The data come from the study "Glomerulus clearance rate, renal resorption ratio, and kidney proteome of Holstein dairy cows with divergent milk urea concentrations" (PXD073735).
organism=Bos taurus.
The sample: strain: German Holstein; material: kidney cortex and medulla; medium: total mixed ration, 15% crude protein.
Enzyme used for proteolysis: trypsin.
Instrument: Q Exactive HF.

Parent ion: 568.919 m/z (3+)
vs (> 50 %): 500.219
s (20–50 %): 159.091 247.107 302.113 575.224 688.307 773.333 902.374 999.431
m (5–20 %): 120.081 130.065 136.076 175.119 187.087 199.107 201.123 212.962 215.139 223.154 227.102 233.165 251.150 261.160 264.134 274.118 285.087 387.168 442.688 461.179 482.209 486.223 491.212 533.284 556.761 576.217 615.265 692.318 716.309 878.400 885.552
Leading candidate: QYWDIPEGTEC(+71.04)HR (very strong)
Mods: propionamide on C11
Monoisotopic mass: 1703.7362 Da
Explained intensity: 72%
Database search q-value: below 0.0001
Protein's organism: Bos taurus
Precursor neutral mass: 1703.735 Da
Stretches of unproven order: Q1-D4, C11-H12
Fragment annotation:
  136.08 imm. Y
  159.09 imm. W
  175.12 y1
  199.11 internal-PE-28
  227.10 internal-PE
  264.13 a2
  274.12 b2-18
  302.11 internal-WD
  387.17 y6(2+)
  442.69 y7-18(2+)
  461.18 b3-17
  486.22 y3
  491.21 y8-18(2+)
  500.22 y8(2+)
  556.76 y9(2+)
  575.22 b4-18
  615.27 y4
  688.31 b5-18
  716.31 y5
  773.33 y6
  902.37 y7
  999.43 y8